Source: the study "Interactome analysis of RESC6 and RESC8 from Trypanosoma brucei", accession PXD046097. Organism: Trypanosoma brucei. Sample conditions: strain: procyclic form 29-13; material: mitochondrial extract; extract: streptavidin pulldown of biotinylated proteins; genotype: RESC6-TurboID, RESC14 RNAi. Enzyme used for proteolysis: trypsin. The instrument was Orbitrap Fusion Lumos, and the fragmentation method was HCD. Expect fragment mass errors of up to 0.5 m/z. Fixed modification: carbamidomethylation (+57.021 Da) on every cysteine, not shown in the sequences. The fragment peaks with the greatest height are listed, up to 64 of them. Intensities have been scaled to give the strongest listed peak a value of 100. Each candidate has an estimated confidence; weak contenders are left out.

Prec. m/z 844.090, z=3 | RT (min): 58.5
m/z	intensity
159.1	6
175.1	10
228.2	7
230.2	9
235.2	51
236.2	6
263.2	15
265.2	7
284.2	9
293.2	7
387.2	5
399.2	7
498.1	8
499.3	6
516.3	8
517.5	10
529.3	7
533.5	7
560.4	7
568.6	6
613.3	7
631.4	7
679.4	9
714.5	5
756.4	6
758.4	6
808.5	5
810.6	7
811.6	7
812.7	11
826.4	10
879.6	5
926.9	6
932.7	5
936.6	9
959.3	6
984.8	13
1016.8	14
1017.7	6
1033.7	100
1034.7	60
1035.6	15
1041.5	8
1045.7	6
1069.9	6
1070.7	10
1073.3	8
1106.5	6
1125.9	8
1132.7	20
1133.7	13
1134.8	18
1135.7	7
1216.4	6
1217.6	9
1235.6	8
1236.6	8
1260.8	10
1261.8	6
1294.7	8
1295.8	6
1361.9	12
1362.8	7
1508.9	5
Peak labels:
175.1 → y(1)
516.3 → y(4)
679.4 → y(5)
879.6 → y(7)
936.6 → y(8)
1033.7 → y(9)
517.5 → y(9)(2+)
1132.7 → y(10)
1260.8 → y(11)
1361.9 → y(12)
1508.9 → y(13)
1041.5 → y(18)(2+)
1134.8 → y(20)(2+)
1216.4 → y(21)(2+)
263.2 → b(2)
826.4 → b(15)(2+)
810.6 → y(14)-18(2+)
235.2 → a(2)
1034.7 → y(9) iso1
1133.7 → y(10) iso1
1261.8 → y(11) iso1
1362.8 → y(12) iso1
Sequence: VYEGDDVDEFTKVPGSIYLVER
ID confidence: 99%
Modified residues: none
Formula: C114H172N26O39
Bonds covered: 13 of 21
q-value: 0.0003
Species: Trypanosoma brucei
Neutral mass: 2529.248 Da
Residues whose order the peaks leave open: E3-G4, D5-E9, S16-I17, L19-E21